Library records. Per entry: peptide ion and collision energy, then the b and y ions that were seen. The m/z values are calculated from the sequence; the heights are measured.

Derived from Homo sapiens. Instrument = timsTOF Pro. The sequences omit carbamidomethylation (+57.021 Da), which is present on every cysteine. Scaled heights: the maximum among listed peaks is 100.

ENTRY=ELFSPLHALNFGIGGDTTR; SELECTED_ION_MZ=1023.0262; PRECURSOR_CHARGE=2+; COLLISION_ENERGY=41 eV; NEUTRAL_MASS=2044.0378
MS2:
* 377.214 [100%] y_3
* 390.202 [61%] b_3
* 606.284 [57%] y_6
* 776.390 [70%] y_8
* 824.430 [49%] b_7
* 895.467 [44%] b_8
* 923.458 [49%] y_9
* 1008.551 [70%] b_9
* 1037.501 [12%] y_10
* 1358.681 [8%] y_13

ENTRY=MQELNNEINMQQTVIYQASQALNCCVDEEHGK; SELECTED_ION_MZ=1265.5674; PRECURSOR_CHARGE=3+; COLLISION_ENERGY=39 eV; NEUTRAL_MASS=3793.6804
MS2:
* 341.193 [78%] y_3
* 730.319 [47%] b_6
* 813.374 [31%] y_7
* 859.361 [52%] b_7
* 972.445 [33%] b_8
* 1061.470 [56%] y_18++
* 1161.528 [100%] y_20++

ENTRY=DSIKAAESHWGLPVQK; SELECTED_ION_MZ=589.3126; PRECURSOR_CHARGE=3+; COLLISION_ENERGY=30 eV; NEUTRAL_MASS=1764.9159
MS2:
* 401.701 [25%] b_8++
* 414.242 [17%] y_7++
* 470.230 [11%] b_9++
* 471.293 [14%] y_4
* 482.772 [22%] y_8++
* 526.288 [20%] y_9++
* 563.270 [11%] b_10++
* 586.320 [19%] b_6
* 590.809 [100%] y_10++
* 648.323 [31%] b_12++
* 782.436 [11%] y_14++
* 802.394 [20%] b_8
* 825.952 [11%] y_15++
* 827.477 [15%] y_7
* 964.536 [20%] y_8
* 1180.611 [13%] y_10

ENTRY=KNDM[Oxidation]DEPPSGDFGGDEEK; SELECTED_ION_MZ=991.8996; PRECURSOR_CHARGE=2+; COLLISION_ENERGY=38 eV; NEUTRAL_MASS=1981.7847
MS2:
* 577.246 [100%] y_5
* 749.277 [50%] b_6
* 1234.522 [16%] y_12
* 1349.531 [48%] b_12
* 1363.565 [33%] y_13

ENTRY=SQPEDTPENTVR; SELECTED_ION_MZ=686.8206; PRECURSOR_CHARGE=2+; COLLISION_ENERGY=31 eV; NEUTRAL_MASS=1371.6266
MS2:
* 658.268 [76%] b_6
* 715.373 [100%] y_6
* 816.421 [57%] y_7
* 931.448 [67%] y_8
* 1157.543 [34%] y_10